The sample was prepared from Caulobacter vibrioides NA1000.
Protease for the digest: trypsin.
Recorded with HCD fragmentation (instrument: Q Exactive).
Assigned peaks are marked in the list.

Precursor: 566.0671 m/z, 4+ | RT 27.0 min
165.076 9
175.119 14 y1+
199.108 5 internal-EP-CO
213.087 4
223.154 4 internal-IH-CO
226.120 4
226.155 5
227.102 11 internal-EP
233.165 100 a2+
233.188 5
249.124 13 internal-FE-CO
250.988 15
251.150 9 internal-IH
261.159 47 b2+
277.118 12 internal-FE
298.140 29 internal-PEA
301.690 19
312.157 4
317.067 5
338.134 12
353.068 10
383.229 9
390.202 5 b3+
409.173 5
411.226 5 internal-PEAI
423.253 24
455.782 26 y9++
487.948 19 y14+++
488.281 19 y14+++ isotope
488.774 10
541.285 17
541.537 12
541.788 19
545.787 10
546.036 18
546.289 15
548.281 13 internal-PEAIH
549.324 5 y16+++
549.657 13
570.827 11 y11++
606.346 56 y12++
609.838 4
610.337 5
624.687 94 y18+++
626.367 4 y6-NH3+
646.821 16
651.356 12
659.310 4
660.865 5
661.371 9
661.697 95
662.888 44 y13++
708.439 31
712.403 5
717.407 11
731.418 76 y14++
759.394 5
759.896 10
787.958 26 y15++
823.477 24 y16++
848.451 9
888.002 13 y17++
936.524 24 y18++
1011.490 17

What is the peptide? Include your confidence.
LFEPEAIHIATEGPIGLAARR
Confidence: 99%

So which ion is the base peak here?
The ion observed at m/z 233.165 is a2+. It represents the first 2 residues (LF), charge 1+, minus CO.